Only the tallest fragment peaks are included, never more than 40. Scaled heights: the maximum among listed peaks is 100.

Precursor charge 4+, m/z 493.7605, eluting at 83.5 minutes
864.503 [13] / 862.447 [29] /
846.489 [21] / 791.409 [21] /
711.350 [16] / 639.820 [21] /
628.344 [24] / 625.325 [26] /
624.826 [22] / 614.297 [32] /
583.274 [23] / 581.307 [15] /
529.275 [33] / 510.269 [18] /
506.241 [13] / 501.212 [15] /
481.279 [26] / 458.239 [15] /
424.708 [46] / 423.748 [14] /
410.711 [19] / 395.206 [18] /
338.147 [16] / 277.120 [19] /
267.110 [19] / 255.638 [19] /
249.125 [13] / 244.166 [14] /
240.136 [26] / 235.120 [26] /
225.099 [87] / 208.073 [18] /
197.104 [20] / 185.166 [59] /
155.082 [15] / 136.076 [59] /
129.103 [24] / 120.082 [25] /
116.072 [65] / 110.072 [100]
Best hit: SHFELPHYPGLLAHQ(deam)KP (99%)
Chemical formula: C93H134N24O24
Share of listed intensity explained: 70%
Cleavages seen: 13 of 16
Source protein: Mucin-7 (MUC7, Q8TAX7)
Protein positions: 41-57
Species: Homo sapiens
Order taken from the database: S1-H2, F3-E4, H14-Q15
Identified fragments:
- 110.072: immonium H
- 225.099: b2
- 116.072: y1
- 136.076: immonium Y
- 424.708: b7++
- 614.297: b5
- 481.279: y9++
- 235.120: int. PH
- 120.082: immonium F
- 583.274: b10++
- 791.409: b14-H2O++
- 639.820: b11++
- 197.104: a2
- 277.120: int. FE
- 267.110: int. HQ(deam)
- 255.638: y4++
- 510.269: y4
- 395.206: int. HQ(deam)K
- 338.147: int. AHQ(deam)
- 711.350: b6
- 501.212: b4
- 581.307: y5
- 155.082: int. PG
- 244.166: y2
- 506.241: b8++
- 864.503: y8
- 249.125: int. FE-CO

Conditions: The sample is from Homo sapiens. Which fragmentation method? HCD.